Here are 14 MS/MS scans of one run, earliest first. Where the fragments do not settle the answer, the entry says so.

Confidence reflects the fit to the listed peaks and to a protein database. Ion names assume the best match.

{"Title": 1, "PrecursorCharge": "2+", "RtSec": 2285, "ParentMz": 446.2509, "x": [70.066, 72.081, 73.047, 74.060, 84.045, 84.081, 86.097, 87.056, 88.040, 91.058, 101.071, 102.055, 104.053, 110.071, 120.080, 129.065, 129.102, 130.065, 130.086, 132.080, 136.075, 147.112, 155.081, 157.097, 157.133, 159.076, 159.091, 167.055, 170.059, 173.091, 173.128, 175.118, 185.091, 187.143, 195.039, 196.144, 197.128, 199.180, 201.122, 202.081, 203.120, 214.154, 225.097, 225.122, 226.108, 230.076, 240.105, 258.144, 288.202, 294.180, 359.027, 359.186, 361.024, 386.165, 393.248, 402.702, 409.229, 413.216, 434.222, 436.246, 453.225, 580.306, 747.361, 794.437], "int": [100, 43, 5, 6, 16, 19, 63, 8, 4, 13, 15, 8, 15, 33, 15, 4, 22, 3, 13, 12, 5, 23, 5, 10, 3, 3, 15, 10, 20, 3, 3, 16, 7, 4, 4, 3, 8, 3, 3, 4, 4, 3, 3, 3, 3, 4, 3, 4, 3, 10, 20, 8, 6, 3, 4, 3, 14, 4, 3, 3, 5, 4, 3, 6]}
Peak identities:
ion	m/z
y1 +K	147.112
y2 +F	294.180
y3 +V	393.248
y7	794.437
b2 +PS	185.091
b4 +NS	386.165
y1-H2O	129.102
y1-NH3	130.086
b6-H2O	580.306
a2	157.097
int. SI-CO	173.128
int. SI	201.122
int. SN	202.081
imm P	70.066
imm V	72.081
imm K-NH3	84.081
imm L/I	86.097
imm N	87.056
imm F	120.080
Peptide matches: {"PSNSIVFK": "moderate"}

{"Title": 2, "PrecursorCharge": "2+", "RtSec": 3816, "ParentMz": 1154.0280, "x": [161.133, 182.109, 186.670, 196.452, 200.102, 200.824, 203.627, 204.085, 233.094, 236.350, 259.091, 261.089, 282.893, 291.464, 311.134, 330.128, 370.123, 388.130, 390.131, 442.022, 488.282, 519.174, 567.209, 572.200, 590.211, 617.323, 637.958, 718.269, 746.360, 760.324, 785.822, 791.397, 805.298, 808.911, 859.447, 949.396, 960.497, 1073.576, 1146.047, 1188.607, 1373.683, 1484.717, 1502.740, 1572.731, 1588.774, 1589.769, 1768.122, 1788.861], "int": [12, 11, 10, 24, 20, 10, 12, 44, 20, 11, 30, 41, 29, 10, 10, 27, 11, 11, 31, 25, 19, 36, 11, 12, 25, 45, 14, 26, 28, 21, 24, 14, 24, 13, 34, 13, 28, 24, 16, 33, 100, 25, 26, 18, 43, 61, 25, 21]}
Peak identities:
ion	m/z
y4	488.282
y5 +E	617.323
y6 +E	746.360
y7 +L	859.447
y8 +T	960.497
y9 +L	1073.576
y10 +D	1188.607
y12 +GQ	1373.683
y14 +SQ	1588.774
b2 +ME	261.089
b3 +E	390.131
b4 +E	519.174
b5 +A	590.211
b6 +Q	718.269
b7 +S	805.298
y13-NH3	1484.717
b5-H2O	572.200
a2	233.094
int. AQ	200.102
int. EE	259.091
int. EEA	330.128
int. EEE-H2O	370.123
int. EEE	388.130
y14 M+1	1589.769
Peptide matches: {"MEEEAQSQGQDLTLEENQVK as its M+1 isotope": "high"}
PTMs: none; Molecular formula: C93H152N26O40S

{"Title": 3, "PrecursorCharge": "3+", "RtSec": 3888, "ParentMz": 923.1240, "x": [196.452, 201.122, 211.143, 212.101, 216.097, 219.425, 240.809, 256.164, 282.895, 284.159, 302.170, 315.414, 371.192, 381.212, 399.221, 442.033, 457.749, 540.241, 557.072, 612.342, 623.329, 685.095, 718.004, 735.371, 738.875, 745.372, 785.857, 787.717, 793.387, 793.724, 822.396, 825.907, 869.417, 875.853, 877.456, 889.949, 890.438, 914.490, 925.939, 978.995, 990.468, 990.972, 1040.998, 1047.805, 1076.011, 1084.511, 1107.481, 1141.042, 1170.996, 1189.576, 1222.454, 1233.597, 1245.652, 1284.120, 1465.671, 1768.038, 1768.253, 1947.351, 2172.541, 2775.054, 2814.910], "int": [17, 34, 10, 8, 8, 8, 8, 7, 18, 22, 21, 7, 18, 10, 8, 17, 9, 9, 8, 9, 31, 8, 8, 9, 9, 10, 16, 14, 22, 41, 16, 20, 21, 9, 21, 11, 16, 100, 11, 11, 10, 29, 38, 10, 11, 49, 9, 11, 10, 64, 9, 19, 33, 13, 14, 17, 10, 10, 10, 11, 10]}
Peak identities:
ion	m/z
y10	914.490
y10^2	457.749
y13 +PPH	1245.652
y13^2	623.329
y16^2 +SGS	738.875
y18^2 +SS	825.907
y19^2 +S	869.417
y21^2 +NQ	990.468
y22^2 +T	1040.998
y23^2 +S	1084.511
y24^2 +L	1141.042
y25^2 +P	1189.576
y26^3 +S	822.396
b2 +SL	201.122
b3 +T	302.170
b3-H2O	284.159
b4-H2O	371.192
int. PL	211.143
int. TN	216.097
int. LTSP	399.221
y21^2 M+1	990.972
Peptide matches: {"SLTSPLSTNQSSSSGSPPHPPAGSGSTLK as its M+1 isotope": "high"}
PTMs: none; Molecular formula: C115H188N34O45

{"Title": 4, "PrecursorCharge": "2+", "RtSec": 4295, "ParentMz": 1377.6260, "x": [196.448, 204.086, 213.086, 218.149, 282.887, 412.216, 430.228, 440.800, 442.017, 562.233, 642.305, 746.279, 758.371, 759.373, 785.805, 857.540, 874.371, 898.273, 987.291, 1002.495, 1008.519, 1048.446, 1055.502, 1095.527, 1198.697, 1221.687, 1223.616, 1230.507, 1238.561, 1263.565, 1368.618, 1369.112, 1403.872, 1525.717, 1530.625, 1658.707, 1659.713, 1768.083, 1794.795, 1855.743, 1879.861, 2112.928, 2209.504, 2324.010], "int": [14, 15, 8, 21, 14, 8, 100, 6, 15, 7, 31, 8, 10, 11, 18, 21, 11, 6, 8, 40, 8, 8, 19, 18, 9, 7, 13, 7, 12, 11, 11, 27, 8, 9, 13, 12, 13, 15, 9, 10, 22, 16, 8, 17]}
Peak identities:
ion	m/z
y2 +AK	218.149
y4 +PD	430.228
y6 +PD	642.305
y10	1095.527
y11 +K	1223.616
y16	1879.861
b7	746.279
b8 +K	874.371
b13	1530.625
b14 +K	1658.707
b20	2324.010
y4-H2O	412.216
int. PD	213.086
b14 M+1	1659.713
Peptide matches: {"IDDADDTKPEEWDKPENIPDPDAK as its M+1 isotope": "high"}
PTMs: none; Molecular formula: C118H177N29O47

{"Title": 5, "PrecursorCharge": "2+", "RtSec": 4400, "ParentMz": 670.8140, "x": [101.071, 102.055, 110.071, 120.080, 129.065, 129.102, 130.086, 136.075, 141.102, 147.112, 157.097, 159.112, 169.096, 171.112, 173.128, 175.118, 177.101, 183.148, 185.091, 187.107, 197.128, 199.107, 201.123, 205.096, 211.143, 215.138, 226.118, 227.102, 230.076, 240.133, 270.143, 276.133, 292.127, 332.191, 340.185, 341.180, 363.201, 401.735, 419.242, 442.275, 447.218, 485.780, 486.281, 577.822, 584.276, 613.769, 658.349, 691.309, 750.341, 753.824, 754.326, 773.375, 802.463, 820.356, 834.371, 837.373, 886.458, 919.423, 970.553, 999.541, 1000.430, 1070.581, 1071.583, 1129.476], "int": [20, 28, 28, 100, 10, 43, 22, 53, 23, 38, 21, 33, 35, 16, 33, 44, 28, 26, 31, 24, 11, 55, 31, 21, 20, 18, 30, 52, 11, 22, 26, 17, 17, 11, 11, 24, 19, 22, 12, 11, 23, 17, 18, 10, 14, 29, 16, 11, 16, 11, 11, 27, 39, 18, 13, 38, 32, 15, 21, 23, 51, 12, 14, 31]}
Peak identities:
ion	m/z
y1 +R	175.118
y3 +IM	419.242
y6 +SED	750.341
y7 +S	837.373
y8 +Y	1000.430
y9 +E	1129.476
y10^2 +P	613.769
b2 +LP	211.143
b3 +E	340.185
a2	183.148
imm E	102.055
imm Y	136.075
Peptide matches: {"LPEYSSEDIMR as its M+1 isotope": "very high"}
PTMs: none; Molecular formula: C57H90N14O21S

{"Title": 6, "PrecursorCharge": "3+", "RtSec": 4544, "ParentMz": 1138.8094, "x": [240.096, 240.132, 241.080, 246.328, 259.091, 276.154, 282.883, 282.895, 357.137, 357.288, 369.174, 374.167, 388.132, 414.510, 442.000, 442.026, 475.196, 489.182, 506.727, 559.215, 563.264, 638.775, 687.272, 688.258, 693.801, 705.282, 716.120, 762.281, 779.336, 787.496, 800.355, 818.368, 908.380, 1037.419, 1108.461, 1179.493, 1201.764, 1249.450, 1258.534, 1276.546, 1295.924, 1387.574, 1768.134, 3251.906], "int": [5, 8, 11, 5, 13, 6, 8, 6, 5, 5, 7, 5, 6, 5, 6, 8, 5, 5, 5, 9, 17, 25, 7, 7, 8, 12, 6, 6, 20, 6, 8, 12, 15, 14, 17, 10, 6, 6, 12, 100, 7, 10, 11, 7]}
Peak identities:
ion	m/z
y2 +EK	276.154
y5 +GTE	563.264
y7 +SE	779.336
y8 +E	908.380
y9 +E	1037.419
y10 +A	1108.461
y11 +A	1179.493
y12 +P	1276.546
y12^2	638.775
b4	374.167
b7 +MAE	705.282
b8 +I	818.368
y12-H2O	1258.534
y13-NH3	1387.574
y13-H2O^2	693.801
b4-NH3	357.137
b6-NH3	559.215
b7-H2O	687.272
b7-NH3	688.258
b8-H2O	800.355
int. PAA	240.132
int. EE-H2O	241.080
int. EE	259.091
int. PAAE	369.174
int. EEE	388.132
int. TEEE	489.182
Peptide matches: {"QSASMAEIATEDGTTEEEEQPAAEESEGTEEK as its M+1 isotope": "high"}
PTMs: none; Molecular formula: C135H213N35O66S

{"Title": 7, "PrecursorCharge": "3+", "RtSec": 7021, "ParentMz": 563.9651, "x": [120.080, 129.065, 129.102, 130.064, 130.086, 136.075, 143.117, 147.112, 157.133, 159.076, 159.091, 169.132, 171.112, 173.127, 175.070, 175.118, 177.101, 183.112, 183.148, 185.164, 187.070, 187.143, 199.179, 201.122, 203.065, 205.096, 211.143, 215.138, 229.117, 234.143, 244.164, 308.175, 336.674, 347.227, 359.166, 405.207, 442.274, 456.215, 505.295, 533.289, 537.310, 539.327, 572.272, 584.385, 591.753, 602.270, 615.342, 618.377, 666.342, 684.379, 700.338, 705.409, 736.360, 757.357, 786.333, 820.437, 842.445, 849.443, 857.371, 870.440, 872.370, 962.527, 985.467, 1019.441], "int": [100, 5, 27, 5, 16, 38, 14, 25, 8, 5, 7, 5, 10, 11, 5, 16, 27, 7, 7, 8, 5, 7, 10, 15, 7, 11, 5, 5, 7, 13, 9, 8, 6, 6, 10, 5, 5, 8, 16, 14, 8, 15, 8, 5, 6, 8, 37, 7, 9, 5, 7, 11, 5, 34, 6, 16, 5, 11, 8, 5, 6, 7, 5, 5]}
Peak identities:
ion	m/z
y1 +K	147.112
y2 +S	234.143
y3 +L	347.227
y5 +SA	505.295
y6 +L	618.377
y7 +S	705.409
y8 +D	820.437
b2 +DS	203.065
b3 +R	359.166
b4 +P	456.215
b6 +PF	700.338
b7 +G	757.357
b8 +L	870.440
b9 +D	985.467
y1-H2O	129.102
y1-NH3	130.086
y4-NH3^2	201.122
a2	175.070
a8	842.445
int. GL-CO	143.117
int. SA	159.076
int. GL	171.112
int. FG-CO	177.101
int. FG	205.096
int. LD	229.117
imm F	120.080
Peptide matches: {"DSRPPFGLDSLSALSK": "very high"}
PTMs: none; Molecular formula: C74H120N20O25; Precursor mass error: +0.1 ppm

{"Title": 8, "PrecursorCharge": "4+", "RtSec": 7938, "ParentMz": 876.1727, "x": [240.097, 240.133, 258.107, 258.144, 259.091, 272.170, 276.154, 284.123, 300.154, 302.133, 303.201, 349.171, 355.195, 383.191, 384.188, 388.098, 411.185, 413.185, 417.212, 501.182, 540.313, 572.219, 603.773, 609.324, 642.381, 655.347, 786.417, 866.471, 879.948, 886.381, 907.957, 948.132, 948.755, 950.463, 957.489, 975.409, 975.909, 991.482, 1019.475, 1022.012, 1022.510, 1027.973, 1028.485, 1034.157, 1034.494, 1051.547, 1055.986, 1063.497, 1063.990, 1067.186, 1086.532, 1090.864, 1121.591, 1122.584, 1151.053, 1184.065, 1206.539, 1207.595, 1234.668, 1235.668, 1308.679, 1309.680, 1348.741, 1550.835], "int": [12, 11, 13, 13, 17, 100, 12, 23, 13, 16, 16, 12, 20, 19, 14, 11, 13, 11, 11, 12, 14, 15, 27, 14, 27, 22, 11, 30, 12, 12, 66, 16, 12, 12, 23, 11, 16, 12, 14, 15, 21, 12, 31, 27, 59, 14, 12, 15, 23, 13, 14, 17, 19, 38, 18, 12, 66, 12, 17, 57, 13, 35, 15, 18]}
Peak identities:
ion	m/z
y3 +GVK	303.201
y6 +PEI	642.381
y14^2	786.417
y17^2 +GAD	907.957
y18^2 +V	957.489
y19^2 +E	1022.012
y20^2 +E	1086.532
y21^2 +E	1151.053
y22^2 +I	1207.595
y27^3	991.482
y28^3 +E	1034.494
b3 +ETA	302.133
b3-H2O	284.123
b4-H2O	383.191
int. AVE	300.154
y19^2 M+1	1022.510
Peptide matches: {"ETAVEEN[Deamidated]GEKIEEEVGADSERVESLEPEIGVK": "moderate", "ETAVEENGEKIEEEVGADSERVESLEPEIGVK as its M+1 isotope": "very low"}
The 1 Da shift has two readings: isotope or deamidation.

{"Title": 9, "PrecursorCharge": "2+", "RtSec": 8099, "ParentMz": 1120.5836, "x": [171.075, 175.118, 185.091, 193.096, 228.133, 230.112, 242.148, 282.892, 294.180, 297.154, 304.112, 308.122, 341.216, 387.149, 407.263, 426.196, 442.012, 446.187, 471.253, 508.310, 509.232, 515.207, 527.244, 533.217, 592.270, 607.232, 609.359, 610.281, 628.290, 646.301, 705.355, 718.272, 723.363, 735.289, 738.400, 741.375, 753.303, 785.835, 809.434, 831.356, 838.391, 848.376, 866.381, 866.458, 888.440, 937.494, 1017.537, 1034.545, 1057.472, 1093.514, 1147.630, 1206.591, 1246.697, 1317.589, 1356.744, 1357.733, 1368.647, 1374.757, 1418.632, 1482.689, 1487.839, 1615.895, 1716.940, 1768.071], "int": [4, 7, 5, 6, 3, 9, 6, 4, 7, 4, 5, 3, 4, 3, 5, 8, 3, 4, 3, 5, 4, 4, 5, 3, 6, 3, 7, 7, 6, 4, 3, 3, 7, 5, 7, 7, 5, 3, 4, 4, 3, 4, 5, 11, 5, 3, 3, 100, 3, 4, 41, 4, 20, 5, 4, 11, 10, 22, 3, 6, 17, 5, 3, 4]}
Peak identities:
ion	m/z
y2 +FK	294.180
y3 +L	407.263
y4 +T	508.310
y5 +T	609.359
y6 +E	738.400
y7 +A	809.434
y8 +G	866.458
y9 +A	937.494
y10 +P	1034.545
y11 +L	1147.630
y12 +V	1246.697
y13 +Q	1374.757
y14 +I	1487.839
y15 +Q	1615.895
y16 +T	1716.940
b3 +GYS	308.122
b7	753.303
b8 +I	866.381
b10 +QV	1093.514
b11 +L	1206.591
y13-H2O	1356.744
y13-NH3	1357.733
b6-H2O	607.232
b7-H2O	735.289
b8-H2O	848.376
a2	193.096
a8	838.391
int. QV	228.133
int. TQ	230.112
int. QI	242.148
int. PAGA	297.154
int. SN[Deamidated]T	304.112
int. IQV	341.216
int. PAGAE	426.196
int. N[Deamidated]TTQ	446.187
int. TQIQ	471.253
int. PAGAET	527.244
Peptide matches: {"GYSN[Deamidated]TTQIQVLPAGAETTLFK": "very high"}
PTMs: deamidation on N4; Molecular formula: C100H158N24O34; Precursor mass error: +6.9 ppm

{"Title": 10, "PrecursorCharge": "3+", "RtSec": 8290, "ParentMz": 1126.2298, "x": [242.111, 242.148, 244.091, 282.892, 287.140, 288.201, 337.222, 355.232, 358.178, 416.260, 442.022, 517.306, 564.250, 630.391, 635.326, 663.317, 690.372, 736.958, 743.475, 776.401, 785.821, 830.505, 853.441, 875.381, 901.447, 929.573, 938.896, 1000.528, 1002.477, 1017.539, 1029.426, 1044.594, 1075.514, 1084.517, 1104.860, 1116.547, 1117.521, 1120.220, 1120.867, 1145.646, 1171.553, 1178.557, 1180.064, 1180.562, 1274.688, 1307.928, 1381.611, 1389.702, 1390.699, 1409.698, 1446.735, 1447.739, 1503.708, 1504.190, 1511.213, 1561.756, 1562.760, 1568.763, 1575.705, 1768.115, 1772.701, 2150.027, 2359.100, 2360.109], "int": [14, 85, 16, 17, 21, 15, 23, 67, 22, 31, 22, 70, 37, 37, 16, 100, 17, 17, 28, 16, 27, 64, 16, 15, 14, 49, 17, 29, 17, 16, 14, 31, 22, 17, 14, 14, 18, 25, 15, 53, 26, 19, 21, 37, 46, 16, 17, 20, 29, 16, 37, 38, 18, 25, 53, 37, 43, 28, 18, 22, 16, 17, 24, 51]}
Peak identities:
ion	m/z
y2 +LR	288.201
y4 +GA	416.260
y5 +T	517.306
y6 +I	630.391
y7 +L	743.475
y8 +S	830.505
y9 +V	929.573
y10 +D	1044.594
y11 +T	1145.646
y12 +E	1274.688
y13 +D	1389.702
y14 +G	1446.735
y15 +D	1561.756
y22	2359.100
y22^2	1180.064
y29^2	1511.213
b2 +QL	242.148
b3 +L	355.232
b10	1017.539
y22-NH3^2	1171.553
b3-H2O	337.222
b9-NH3	901.447
parent-NH3^3	1120.220
int. DQ	244.091
int. PGGQSH	564.250
y22^2 M+1	1180.562
y13 M+1	1390.699
y14 M+1	1447.739
y15 M+1	1562.760
y22 M+1	2360.109
Peptide matches: {"QLLPGGQSHVPLSDQQEDGDETDVSLITGALR as its M+1 isotope": "very high"}
PTMs: none; Molecular formula: C142H231N41O54

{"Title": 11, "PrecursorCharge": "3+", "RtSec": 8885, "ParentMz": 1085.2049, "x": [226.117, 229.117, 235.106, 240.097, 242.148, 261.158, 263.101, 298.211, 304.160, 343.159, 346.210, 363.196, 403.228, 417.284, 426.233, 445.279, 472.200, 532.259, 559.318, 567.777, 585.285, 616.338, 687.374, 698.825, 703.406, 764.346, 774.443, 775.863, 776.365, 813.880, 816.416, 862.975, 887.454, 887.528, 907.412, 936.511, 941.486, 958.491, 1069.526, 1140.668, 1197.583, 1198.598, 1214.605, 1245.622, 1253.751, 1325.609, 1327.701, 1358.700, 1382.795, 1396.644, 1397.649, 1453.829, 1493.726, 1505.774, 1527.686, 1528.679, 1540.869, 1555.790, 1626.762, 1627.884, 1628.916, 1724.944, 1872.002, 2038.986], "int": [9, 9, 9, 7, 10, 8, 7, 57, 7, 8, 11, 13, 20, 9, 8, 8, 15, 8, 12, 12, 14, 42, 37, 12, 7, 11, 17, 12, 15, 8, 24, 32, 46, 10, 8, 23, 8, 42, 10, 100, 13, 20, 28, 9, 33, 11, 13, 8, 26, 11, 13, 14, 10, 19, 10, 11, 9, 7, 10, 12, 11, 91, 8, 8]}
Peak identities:
ion	m/z
y2 +ER	304.160
y3 +V	403.228
y5 +GV	559.318
y6 +G	616.338
y7 +A	687.374
y8 +E	816.416
y9 +A	887.454
y10 +A	958.491
y12 +QQ	1214.605
y13 +L	1327.701
y15 +DL	1555.790
b2 +DF	263.101
b12	1325.609
b13 +A	1396.644
b13^2	698.825
b14 +M	1527.686
b14^2	764.346
b15 +V	1626.762
b15^2	813.880
b19	2038.986
y11-NH3	1069.526
y12-NH3	1197.583
a2	235.106
int. AAEA	343.159
int. PSIQ	426.233
b13 M+1	1397.649
b14 M+1	1528.679
Peptide matches: {"DFPSIQAVHSQDAMVADLLQQAAEAGGVVER as its M+1 isotope": "very high"}
PTMs: none; Molecular formula: C139H222N40O48S

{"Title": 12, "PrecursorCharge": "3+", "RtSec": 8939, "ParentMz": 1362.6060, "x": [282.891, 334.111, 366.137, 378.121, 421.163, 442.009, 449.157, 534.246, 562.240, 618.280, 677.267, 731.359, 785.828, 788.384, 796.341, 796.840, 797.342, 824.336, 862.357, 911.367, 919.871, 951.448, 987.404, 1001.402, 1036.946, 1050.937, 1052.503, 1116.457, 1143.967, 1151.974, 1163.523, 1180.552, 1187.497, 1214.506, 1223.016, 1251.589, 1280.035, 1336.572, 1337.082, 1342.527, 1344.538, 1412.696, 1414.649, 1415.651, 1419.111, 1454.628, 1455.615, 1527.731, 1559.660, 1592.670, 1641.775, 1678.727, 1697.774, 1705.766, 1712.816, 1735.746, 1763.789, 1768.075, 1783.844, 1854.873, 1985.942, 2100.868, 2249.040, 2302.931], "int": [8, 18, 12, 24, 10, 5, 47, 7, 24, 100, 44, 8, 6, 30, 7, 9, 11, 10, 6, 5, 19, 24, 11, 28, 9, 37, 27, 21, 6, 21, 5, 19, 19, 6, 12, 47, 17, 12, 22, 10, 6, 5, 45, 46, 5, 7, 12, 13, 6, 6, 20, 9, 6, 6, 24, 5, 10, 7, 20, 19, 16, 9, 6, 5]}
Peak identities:
ion	m/z
y6	618.280
y7 +L	731.359
y8 +G	788.384
y9 +Y	951.448
y10 +T	1052.503
y11 +Q	1180.552
y12 +A	1251.589
y13 +Y	1414.649
y14 +L	1527.731
y15 +N	1641.775
y16 +A	1712.816
y17 +A	1783.844
y18 +A	1854.873
y19 +M	1985.942
b3 +C[Pyro-carbamidomethyl]PH	378.121
b4 +A	449.157
b5 +L	562.240
b6 +D	677.267
b7 +F	824.336
b8 +S	911.367
b12	1342.527
b13 +L	1455.615
b14 +H	1592.670
b14^2	796.840
b15^2 +M	862.357
b16^2 +D	919.871
b17^2 +Y	1001.402
b18 +V	2100.868
b18^2	1050.937
b19^2 +M	1116.457
b20 +A	2302.931
b20^2	1151.974
b21^2 +A	1187.497
b22^2 +A	1223.016
b23^2 +N	1280.035
b24^2 +L	1336.572
y11-NH3	1163.523
b22-NH3^2	1214.506
b28-NH3^2	1559.660
a4	421.163
a5	534.246
a7	796.341
b14^2 M+1	797.342
b24^2 M+1	1337.082
y13 M+1	1415.651
Peptide matches: {"C[Pyro-carbamidomethyl]PHALDFSTSNELHMDYVMAAANLYAQTYGLPGSSDR": "moderate"}

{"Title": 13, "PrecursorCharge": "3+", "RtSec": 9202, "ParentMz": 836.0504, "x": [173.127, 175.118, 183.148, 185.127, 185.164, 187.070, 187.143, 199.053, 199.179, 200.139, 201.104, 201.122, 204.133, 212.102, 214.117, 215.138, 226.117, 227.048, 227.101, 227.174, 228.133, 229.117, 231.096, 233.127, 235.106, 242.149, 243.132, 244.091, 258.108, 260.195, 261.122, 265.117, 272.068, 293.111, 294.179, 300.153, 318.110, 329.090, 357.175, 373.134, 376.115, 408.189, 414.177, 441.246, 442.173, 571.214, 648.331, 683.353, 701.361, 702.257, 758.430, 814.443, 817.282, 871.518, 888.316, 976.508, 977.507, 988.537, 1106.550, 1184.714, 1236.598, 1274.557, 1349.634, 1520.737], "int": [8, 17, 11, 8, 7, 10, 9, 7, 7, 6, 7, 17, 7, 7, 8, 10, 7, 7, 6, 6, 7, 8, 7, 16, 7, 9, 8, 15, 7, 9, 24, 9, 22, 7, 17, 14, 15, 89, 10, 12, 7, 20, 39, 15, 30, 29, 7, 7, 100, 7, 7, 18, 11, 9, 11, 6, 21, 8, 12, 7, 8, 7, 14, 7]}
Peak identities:
ion	m/z
y2 +FK	294.179
y3 +F	441.246
y5 +PY	701.361
y6 +I	814.443
y7 +Y	977.507
y8 +E	1106.550
y10 +NE	1349.634
b2 +C[Carbamidomethyl]Q[Ammonia-loss]	272.068
b3 +G	329.090
b4 +L	442.173
b5 +E	571.214
b6 +M	702.257
b7 +D	817.282
b8 +A	888.316
a4	414.177
int. DA	187.070
int. VN	214.117
int. LE-CO	215.138
int. PY-CO	233.127
int. AVA	242.149
int. LE	243.132
int. NE	244.091
int. PY	261.122
int. EY-CO	265.117
int. EY	293.111
int. GLE	300.153
int. MDA	318.110
int. DAVA	357.175
int. NEE	373.134
int. EMD	376.115
int. PYF	408.189
Peptide matches: {"C[Carbamidomethyl]Q[Ammonia-loss]GLEMDAVAVNEEYIPYFFK": "moderate"}

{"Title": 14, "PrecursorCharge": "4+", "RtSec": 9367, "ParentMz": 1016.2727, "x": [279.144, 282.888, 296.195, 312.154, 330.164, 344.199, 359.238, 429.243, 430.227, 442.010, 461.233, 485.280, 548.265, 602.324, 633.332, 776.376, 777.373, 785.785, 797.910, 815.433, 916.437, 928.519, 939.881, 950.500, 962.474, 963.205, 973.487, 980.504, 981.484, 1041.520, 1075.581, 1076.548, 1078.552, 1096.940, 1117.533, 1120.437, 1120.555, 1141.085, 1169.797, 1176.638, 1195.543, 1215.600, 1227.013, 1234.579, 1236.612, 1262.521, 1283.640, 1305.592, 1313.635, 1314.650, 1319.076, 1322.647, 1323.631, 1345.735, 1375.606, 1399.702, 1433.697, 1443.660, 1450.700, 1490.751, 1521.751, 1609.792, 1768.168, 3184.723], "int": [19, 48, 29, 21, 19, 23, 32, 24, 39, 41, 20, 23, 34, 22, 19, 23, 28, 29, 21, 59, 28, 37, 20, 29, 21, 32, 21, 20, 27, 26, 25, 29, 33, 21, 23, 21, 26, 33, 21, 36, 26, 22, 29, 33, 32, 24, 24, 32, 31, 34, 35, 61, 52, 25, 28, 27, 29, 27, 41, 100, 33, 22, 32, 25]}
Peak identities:
ion	m/z
y3 +LAR	359.238
y7	815.433
y8 +I	928.519
y9 +F	1075.581
y11 +SC[Carbamidomethyl]	1322.647
y12 +Q	1450.700
y13 +A	1521.751
b3 +MVL	344.199
y22-NH3^2	1215.600
y23-H2O^2	1283.640
int. TVE-H2O	312.154
int. TVE	330.164
Peptide matches: {"MVLTVEPGIYFINHLLDQALANSAQSC[Carbamidomethyl]FIDNQVLAR as its M+1 isotope": "very low", "MVLTVEPGIYFIN[Deamidated]HLLDQALANSAQSC[Carbamidomethyl]FIDNQVLAR": "very low"}
The 1 Da shift has two readings: isotope or deamidation.

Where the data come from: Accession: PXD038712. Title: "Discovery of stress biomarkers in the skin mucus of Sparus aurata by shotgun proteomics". In terms of species, the sample is from Sparus aurata. Sample details: material: skin mucus; treatment: hypoxia. Protease used: trypsin. Instrument for these spectra: Q Exactive.